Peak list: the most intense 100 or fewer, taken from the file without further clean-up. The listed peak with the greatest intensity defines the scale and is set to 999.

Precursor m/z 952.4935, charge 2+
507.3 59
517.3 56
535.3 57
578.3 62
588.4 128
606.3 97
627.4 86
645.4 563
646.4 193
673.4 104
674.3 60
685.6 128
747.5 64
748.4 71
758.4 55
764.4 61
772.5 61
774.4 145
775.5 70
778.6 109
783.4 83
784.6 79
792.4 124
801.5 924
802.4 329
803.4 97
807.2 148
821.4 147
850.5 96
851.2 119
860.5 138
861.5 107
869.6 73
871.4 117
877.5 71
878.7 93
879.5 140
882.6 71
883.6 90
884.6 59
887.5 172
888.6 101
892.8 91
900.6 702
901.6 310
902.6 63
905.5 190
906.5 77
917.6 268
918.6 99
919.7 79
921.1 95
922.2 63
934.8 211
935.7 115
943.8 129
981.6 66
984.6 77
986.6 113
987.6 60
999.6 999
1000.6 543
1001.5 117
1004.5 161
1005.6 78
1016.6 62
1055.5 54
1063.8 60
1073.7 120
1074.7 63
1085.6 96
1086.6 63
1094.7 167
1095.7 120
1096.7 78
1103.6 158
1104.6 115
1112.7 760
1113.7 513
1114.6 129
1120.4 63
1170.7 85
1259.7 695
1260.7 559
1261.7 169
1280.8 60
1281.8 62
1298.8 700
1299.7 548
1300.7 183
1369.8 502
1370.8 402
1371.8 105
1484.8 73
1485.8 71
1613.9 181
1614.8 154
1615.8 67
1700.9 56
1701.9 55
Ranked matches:
- FGSGWAWLVVRPQESGK, 99%
PTMs: none
Monoisotopic mass: 1902.9741 Da
Cleavages seen: 13 of 16
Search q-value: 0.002
From protein: superoxide dismutase (MSD3, A8J3M8)
Peptide ends: one end was not made by the enzyme
Order taken from the database: F1-G2, P12-Q13, G16-K17
Assignments: 645.4 [y(6)]; 801.5 [y(7)]; 900.6 [y(8)]; 999.6 [y(9)]; 1112.7 [y(10)]; 1298.8 [y(11)]; 1369.8 [y(12)]; 685.6 [y(12)^2]; 778.6 [y(13)^2]; 807.2 [y(14)^2]; 850.5 [y(15)^2]; 535.3 [b(5)]; 606.3 [b(6)]; 792.4 [b(7)]; 905.5 [b(8)]; 1004.5 [b(9)]; 1103.6 [b(10)]; 1259.7 [b(11)]; 1484.8 [b(13)]; 1613.9 [b(14)]; 1700.9 [b(15)]; 627.4 [y(6)-18]; 783.4 [y(7)-18]; 882.6 [y(8)-18]; 981.6 [y(9)-18]; 1280.8 [y(11)-18]; 1281.8 [y(11)-17]; 517.3 [b(5)-18]; 588.4 [b(6)-18]; 774.4 [b(7)-18]; 887.5 [b(8)-18]; 986.6 [b(9)-18]; 1085.6 [b(10)-18]; 507.3 [a(5)]; 578.3 [a(6)]; 764.4 [a(7)]; 877.5 [a(8)]; 943.8 [p-18^2]; 646.4 [y(6) iso1]; 775.5 [b(7)-18 iso1]; 802.4 [y(7) iso1]; 888.6 [b(8)-18 iso1]; 901.6 [y(8) iso1]; 906.5 [b(8) iso1]; 987.6 [b(9)-18 iso1]; 1000.6 [y(9) iso1]; 1005.6 [b(9) iso1]; 1086.6 [b(10)-18 iso1]; 1104.6 [b(10) iso1]; 1113.7 [y(10) iso1]; 1260.7 [b(11) iso1]; 1299.7 [y(11) iso1]; 1370.8 [y(12) iso1]; 1485.8 [b(13) iso1]; 1614.8 [b(14) iso1]; 1701.9 [b(15) iso1]

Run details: Derived from Chlamydomonas reinhardtii. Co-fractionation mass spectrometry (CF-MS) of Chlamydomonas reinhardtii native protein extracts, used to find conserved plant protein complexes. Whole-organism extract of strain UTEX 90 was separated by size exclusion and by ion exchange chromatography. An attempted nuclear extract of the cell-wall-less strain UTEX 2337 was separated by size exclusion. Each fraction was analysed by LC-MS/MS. The sample: run type: fraction series; material: whole cells; fraction: 50. The protease here was trypsin. Fragment ions were generated by CID. Fragments were measured at unit resolution, so match them within 0.5 m/z.